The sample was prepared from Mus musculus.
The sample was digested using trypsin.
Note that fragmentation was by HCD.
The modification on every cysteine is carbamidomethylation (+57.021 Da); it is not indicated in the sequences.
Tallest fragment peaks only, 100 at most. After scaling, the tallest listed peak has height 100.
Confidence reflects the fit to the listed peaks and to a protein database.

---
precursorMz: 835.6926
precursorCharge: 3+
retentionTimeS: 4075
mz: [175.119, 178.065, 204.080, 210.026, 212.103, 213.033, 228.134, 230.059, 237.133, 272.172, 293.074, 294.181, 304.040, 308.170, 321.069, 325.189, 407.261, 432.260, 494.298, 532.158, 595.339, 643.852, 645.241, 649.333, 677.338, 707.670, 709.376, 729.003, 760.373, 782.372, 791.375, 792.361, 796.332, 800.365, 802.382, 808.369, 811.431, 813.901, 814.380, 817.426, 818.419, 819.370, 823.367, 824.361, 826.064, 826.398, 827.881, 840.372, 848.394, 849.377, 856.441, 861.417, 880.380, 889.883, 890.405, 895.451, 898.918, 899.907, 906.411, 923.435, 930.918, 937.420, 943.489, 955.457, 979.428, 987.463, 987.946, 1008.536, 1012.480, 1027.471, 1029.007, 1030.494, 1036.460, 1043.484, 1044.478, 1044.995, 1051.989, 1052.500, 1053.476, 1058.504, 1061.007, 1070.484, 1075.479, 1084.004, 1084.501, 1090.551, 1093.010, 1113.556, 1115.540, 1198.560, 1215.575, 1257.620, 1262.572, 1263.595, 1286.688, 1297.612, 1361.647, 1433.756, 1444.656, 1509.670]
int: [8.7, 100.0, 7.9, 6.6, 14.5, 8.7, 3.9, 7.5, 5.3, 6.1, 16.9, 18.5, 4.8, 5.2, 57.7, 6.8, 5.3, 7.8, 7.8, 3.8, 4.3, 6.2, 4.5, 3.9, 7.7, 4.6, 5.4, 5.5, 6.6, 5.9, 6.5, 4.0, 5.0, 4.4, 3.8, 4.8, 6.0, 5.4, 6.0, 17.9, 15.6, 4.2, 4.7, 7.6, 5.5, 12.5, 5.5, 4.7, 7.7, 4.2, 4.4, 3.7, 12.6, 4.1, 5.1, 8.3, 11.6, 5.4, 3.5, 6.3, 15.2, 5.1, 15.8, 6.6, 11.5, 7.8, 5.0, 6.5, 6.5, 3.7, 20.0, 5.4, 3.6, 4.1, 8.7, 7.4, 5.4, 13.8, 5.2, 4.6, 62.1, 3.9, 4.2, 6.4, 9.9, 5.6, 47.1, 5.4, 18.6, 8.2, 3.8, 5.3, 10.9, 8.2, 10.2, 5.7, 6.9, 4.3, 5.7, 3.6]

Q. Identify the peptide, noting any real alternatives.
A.
1. CCPNLTGGHM[Oxidation]VM[Oxidation]GDSFNTSLFK [99%]

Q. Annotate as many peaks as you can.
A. y20-CH4SO++ at 1061.01 | b2 at 321.07 | y20++ at 1093.01 | y10 at 1115.54 | y2 at 294.18 | a2 at 293.07 | y8 at 943.49 | y17++ at 930.92 | y16++ at 880.38 | y17-CH4SO++ at 898.92 | y11 at 1262.57 | y20-NH3++ at 1084.50 | y19++ at 1044.48 | y4 at 494.30 | y18++ at 987.46 | y16-CH4SO++ at 848.39 | y12 at 1361.65 | internal PNL at 325.19 | y18-CH4SO++ at 955.46 | y19-CH4SO++ at 1012.48 | y14-CH4SO++ at 791.38 | y20-H2O++ at 1084.00 | y14-H2O++ at 814.38 | y20+++ at 729.00 | y6 at 709.38 | y3 at 407.26 | y14++ at 823.37 | y9 at 1058.50 | b5 at 645.24 | y7 at 856.44 | y5 at 595.34 | b4 at 532.16